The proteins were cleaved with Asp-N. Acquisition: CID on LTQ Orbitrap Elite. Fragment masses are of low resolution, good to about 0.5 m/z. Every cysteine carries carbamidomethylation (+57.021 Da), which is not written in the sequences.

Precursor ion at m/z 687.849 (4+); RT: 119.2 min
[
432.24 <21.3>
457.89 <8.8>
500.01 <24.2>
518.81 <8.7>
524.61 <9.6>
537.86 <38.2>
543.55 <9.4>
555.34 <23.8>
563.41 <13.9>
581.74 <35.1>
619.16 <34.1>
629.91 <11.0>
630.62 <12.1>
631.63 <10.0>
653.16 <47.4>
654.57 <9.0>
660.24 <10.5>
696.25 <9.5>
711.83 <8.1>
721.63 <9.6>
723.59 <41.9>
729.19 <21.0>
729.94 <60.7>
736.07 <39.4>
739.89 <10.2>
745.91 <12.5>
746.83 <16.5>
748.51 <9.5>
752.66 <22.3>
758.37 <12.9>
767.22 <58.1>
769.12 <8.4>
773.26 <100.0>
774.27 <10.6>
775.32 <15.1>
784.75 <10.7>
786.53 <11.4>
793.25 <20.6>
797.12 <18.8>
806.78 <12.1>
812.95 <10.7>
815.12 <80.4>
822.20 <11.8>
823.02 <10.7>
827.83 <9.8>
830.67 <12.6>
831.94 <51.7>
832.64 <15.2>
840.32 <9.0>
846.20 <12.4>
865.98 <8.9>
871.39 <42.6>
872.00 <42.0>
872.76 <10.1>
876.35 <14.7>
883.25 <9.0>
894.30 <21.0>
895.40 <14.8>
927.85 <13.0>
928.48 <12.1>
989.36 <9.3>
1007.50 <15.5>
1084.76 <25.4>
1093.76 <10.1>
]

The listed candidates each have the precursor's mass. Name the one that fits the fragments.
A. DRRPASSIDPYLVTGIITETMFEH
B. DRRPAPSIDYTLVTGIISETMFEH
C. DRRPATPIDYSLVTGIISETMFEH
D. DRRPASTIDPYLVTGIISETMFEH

Result: A, DRRPASSIDPYLVTGIITETMFEH. The number of matched b and y ions is 26 for A, 10 for B, 8 for C and 10 for D.

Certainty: very high
Marked peaks: 432.24 y3 | 563.41 y4 | 793.25 y6 | 894.30 y7 | 1007.50 y8 | 745.91 y13++ | 500.01 b9++ | 629.91 b11++ | 736.07 b13++ | 786.53 b14++ | 815.12 b15++ | 871.39 b16++ | 581.74 b16+++ | 619.16 b17+++ | 1093.76 b20++ | 773.26 b21+++ | 775.32 y6-H2O | 876.35 y7-H2O or y15++ | 895.40 y7 13C